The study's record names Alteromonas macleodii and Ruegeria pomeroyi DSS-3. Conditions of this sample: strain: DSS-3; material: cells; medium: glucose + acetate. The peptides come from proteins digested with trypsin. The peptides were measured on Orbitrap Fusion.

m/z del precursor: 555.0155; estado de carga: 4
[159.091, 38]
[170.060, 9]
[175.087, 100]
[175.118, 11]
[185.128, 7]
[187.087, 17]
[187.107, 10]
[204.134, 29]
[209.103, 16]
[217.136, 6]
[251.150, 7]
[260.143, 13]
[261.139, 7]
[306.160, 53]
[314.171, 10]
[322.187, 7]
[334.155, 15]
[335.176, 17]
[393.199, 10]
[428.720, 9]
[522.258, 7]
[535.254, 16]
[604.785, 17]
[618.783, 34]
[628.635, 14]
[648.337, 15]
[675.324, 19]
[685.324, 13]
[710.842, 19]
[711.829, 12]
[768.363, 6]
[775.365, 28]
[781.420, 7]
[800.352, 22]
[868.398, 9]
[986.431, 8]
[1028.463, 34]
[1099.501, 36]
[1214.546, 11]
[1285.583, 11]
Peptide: FWGQDRLDDLDAHLAEMKG - 90%
PTMs: none | Chemical formula: C97H145N27O31S | Share of listed intensity explained: 34% | Cleavages seen: 7 of 18 | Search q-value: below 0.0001 | Observed mass: 2216.033 Da
Annotated peaks:
159.091,imm(W)
187.107,y(2)-NH3
204.134,y(2)
306.160,a(2)
314.171,internal LAE
322.187,internal AHL
334.155,b(2)
335.176,y(3)
393.199,y(7)++
428.720,y(8)++
535.254,y(5)
628.635,y(17)+++
648.337,y(6)
768.363,y(7)-NH3